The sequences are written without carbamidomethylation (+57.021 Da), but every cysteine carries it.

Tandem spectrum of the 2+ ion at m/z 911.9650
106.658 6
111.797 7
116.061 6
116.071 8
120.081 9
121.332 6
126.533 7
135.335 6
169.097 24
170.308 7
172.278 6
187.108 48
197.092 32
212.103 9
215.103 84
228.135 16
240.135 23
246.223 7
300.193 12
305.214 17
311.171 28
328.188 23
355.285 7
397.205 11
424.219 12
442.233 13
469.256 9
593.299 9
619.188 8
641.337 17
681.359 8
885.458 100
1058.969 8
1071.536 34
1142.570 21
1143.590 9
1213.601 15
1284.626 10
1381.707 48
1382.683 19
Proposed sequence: [Acetyl]-TALNPAAAWPFPTGNRP
Posterior probability: 85%
Modified residues: acetylation on the N-terminus
Molecular formula: C84H123N23O23
Calculated monoisotopic mass: 1821.9162 Da
Mass error: -0.4 ppm
Explained intensity: 80%
Bond coverage: 10 of 16
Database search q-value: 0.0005
From protein: Histone (H16_A3178, Q0K6W8)
Taxon: Cupriavidus necator
Stretches of unproven order: T1-A2, P10-F11, P12-R16
Ion assignments: {"y1": 116.07, "imm. F": 120.08, "int PA": 169.10, "a2": 187.11, "b2-H2O": 197.09, "int NP": 212.10, "b2": 215.10, "int LN": 228.14, "int PAA": 240.14, "a3": 300.19, "int PAAA": 311.17, "b3": 328.19, "b4-H2O": 424.22, "b4": 442.23, "b6-NH3": 593.30, "y6": 641.34, "b7": 681.36, "y8": 885.46, "y9": 1071.54, "y10": 1142.57, "y11": 1213.60, "y12": 1284.63, "y13": 1381.71}

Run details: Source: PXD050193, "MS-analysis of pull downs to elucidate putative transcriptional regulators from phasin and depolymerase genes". This one is from Cupriavidus necator H16. Experimental condition: strain: Re2058/pCB113 (derived from H16); material: promoter pull-down eluate from crude protein extract; medium: mineral salts medium with canola oil and urea; treatment: promoter DNA pull-down. The proteins were cleaved with trypsin. Source instrument: Q Exactive HF. Fragment m/z values are singly charged equivalents where a charge could be assigned, and as recorded otherwise.